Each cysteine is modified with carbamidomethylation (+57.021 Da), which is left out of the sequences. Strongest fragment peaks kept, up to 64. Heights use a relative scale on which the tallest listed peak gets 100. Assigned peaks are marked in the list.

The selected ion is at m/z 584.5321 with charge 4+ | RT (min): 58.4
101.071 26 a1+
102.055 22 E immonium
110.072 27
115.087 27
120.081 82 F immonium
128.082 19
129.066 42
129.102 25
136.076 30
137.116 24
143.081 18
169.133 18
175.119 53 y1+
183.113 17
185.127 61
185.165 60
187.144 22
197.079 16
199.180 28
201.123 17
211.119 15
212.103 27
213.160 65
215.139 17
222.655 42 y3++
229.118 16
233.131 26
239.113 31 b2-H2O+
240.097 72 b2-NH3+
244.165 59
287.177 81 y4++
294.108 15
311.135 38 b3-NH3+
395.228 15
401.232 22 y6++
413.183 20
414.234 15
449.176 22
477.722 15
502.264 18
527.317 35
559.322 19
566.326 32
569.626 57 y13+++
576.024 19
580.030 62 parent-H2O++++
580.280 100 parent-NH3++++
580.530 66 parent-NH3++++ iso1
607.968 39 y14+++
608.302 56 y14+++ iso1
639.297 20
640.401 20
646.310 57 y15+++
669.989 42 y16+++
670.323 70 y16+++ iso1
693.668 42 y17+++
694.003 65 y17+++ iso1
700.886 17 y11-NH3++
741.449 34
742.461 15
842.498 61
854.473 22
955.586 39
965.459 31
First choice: QQAADDCEFLRAELDELRR (prob. 99%)
Modified residues: only the fixed ones | Elemental formula: C96H155N31O35S | Error: -1.3 ppm | Matched intensity: 50% | Cleavages seen: 9 of 18 | From protein: Huntingtin-interacting protein 1 (HIP1, O00291)

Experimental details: Biological source: Homo sapiens. Recorded for this sample: strain: HEK293; material: cells; extract: total proteome; method: SILAC labelling; fraction: 14. Digest: trypsin. The fragmentation method was HCD.